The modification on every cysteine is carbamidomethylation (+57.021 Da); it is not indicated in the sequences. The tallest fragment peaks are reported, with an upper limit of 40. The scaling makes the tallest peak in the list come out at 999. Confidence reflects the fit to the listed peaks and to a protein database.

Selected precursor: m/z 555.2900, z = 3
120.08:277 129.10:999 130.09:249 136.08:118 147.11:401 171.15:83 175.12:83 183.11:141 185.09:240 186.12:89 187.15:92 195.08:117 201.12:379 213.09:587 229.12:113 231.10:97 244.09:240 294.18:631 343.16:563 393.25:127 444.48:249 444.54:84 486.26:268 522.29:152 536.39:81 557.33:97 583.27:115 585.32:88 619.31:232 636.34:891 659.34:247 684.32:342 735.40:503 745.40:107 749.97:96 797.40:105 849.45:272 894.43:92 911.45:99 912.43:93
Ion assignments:
147.11	y1 +K
294.18	y2 +F
393.25	y3 +V
522.29	y4 +E
636.34	y5 +N
735.40	y6 +V
849.45	y7 +N
231.10	b2 +[Acetyl]-TS
129.10	y1-H2O
130.09	y1-NH3
619.31	y5-NH3
659.34	y11-NH3 2+
213.09	b2-H2O
684.32	b6-H2O
343.16	b6-NH3 2+
797.40	b7-H2O
911.45	b8-H2O
912.43	b8-NH3
201.12	int. DL-CO
229.12	int. DL
244.09	int. NE
486.26	int. KEDL
120.08	Imm-F
Top candidate: [Acetyl]-TSVKEDLNVNEVFK, probability 0.99
Theoretical neutral mass: 1662.8465 Da | Precursor mass error: +1.0 ppm | Intensity explained: 80% | Bonds covered: 8 of 13 | Protein match: Ras-related protein Rab-23 (RAB23, Q9ULC3) | Location: 150-163

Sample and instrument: The sample derives from Homo sapiens. Cleavage enzyme: trypsin. The fragments were produced by HCD.